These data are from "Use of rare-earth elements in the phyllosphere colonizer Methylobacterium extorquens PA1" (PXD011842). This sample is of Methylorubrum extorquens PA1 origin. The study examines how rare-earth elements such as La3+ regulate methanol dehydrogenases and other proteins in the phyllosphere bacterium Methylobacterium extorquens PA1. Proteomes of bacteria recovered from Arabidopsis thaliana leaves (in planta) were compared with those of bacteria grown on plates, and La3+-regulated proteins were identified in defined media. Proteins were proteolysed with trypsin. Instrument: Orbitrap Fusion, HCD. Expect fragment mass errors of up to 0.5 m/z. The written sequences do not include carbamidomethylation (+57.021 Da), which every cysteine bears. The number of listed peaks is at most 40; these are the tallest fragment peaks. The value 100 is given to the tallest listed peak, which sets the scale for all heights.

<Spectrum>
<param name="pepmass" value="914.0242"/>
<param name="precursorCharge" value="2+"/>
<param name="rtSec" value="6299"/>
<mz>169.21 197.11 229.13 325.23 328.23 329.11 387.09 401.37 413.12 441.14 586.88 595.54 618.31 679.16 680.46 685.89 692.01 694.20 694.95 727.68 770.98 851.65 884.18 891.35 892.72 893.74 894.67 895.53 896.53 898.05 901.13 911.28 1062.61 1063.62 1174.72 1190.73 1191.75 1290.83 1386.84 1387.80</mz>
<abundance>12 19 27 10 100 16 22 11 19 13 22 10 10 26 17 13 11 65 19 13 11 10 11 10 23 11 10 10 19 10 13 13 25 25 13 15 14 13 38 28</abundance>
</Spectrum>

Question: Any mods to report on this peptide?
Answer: No, there is none to report.

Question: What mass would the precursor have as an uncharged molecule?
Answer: From (m/z − 1.00728) × 2 we get 1826.034 Da.

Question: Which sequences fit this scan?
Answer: IDVLPVQGINVYDILR (prob. 0.99)

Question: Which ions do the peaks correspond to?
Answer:
  401.37 y3
  1062.61 y9
  1190.73 y10
  1386.84 y12
  694.20 y12(2+)
  229.13 b2
  328.23 b3
  586.88 y10-18(2+)
  1387.80 y12 iso1

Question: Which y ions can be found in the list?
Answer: y3, y9, y10 and y12.

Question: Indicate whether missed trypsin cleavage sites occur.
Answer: No site was missed.

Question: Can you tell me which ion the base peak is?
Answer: Peak at m/z 328.23, assigned b3: the first 3 residues (IDV), charge 1+.